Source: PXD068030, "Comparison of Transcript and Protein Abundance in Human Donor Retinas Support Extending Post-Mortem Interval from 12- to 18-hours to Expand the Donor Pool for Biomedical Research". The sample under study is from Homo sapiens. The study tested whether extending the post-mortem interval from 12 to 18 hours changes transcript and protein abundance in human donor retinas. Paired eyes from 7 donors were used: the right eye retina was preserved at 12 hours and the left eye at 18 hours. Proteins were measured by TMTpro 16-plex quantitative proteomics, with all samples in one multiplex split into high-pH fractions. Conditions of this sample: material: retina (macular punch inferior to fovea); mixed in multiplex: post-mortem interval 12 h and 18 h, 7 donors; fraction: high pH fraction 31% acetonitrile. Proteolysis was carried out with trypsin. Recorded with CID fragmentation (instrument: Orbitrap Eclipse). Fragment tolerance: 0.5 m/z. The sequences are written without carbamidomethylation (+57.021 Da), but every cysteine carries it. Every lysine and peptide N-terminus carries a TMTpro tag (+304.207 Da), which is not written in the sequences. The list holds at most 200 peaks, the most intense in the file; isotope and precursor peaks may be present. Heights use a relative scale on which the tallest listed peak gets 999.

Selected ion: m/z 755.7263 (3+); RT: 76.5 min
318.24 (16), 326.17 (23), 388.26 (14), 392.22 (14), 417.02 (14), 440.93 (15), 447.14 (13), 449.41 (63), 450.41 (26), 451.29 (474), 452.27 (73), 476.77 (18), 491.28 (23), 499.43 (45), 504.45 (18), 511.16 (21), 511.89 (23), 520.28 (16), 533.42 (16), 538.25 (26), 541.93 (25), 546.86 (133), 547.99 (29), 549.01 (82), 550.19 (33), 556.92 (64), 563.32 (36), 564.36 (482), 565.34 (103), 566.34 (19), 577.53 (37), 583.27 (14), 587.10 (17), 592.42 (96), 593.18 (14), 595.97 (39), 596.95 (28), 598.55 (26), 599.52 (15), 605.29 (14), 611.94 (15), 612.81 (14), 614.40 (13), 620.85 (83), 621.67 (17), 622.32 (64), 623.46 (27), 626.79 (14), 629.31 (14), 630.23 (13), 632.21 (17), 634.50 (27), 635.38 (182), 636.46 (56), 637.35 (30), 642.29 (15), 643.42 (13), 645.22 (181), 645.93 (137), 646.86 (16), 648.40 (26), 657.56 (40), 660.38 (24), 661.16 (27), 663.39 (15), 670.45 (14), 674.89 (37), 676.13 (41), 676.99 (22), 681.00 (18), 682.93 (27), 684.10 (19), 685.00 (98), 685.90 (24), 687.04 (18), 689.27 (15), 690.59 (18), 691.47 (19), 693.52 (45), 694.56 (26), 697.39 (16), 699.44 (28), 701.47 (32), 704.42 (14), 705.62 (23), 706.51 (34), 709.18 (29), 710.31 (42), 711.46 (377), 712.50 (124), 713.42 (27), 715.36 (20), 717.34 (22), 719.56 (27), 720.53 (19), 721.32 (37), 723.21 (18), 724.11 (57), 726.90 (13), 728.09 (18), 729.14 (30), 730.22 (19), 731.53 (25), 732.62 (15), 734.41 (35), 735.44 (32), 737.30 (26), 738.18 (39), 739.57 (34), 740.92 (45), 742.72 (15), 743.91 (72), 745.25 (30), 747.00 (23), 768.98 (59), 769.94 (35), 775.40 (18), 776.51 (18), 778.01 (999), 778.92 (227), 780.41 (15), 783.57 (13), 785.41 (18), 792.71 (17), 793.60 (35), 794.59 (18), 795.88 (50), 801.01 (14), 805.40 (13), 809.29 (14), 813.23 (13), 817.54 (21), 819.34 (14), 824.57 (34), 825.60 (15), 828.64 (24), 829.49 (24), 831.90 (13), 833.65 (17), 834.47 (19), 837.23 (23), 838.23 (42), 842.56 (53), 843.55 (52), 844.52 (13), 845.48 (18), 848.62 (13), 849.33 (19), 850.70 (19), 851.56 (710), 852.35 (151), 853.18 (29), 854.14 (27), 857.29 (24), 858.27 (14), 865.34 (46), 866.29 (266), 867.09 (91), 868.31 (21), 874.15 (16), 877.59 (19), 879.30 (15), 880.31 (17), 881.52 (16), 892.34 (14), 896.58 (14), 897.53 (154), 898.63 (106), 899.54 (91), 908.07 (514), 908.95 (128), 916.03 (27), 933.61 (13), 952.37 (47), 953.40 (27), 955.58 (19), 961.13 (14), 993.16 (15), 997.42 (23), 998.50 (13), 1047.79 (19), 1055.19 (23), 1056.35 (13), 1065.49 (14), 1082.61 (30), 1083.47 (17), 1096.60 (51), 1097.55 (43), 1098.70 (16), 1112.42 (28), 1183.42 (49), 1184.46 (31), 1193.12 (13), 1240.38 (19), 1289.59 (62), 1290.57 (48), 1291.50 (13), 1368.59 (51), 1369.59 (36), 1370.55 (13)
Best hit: SVMSDQCAGQWFLK
Conf.: high, 99%
Next best: none
Formula: C88[13C]14H159N21[15N]4O28S2
Theoretical neutral mass: 2264.1579 Da
Precursor error: -0.4 ppm
Matched intensity: 46%
Bonds covered: 10 of 13
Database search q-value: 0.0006
Precursor neutral mass: 2264.157 Da
Marked peaks: 451.29 y1, 452.27 y1 13C, 491.28 b2, 564.36 y2, 565.34 y2 13C, 592.42 b8^2+, 620.85 b9^2+, 622.32 b3, 623.46 b3 13C, 685.00 b10^2+, 711.46 y3, 712.50 y3 13C, 778.01 b11^2+, 851.56 b12^2+, 897.53 y4, 898.63 y4 13C, 908.07 b13^2+, 952.37 b6, 953.40 b6 13C, 1082.61 y6, 1083.47 y6 13C, 1112.42 b7, 1183.42 b8, 1184.46 b8 13C, 1368.59 b10, 1369.59 b10 13C